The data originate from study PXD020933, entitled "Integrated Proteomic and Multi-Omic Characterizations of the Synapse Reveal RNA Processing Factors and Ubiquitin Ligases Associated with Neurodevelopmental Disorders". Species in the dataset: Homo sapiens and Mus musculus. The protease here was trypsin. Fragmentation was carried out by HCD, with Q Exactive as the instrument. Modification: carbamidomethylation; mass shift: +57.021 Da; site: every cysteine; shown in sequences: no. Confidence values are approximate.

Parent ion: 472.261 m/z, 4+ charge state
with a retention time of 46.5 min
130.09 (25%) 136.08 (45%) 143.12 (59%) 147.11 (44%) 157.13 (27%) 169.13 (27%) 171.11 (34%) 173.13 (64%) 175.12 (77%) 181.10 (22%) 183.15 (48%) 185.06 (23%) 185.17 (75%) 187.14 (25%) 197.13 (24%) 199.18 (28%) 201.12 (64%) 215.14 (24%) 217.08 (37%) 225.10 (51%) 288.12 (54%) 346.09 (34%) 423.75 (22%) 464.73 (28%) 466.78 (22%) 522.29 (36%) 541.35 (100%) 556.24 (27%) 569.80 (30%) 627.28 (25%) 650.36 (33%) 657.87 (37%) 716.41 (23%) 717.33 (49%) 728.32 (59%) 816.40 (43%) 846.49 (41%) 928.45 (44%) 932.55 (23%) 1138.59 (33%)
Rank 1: VISHPTLPISITAHEDR
Conf.: very likely
Alternative assignments: none close
Mods: none
Share of listed intensity explained: 25%
Backbone bonds with an ion: 6 of 16
Observed mass: 1885.015 Da
Order not fixed by the main ion series: V1-L7, P8-I9, S10-I11, H14-D16
What each peak is: 175.12 y1; 185.17 a2; 464.73 y8++; 556.24 y4; 569.80 y10++; 627.28 y5; 728.32 y6; 928.45 y8; 1138.59 y10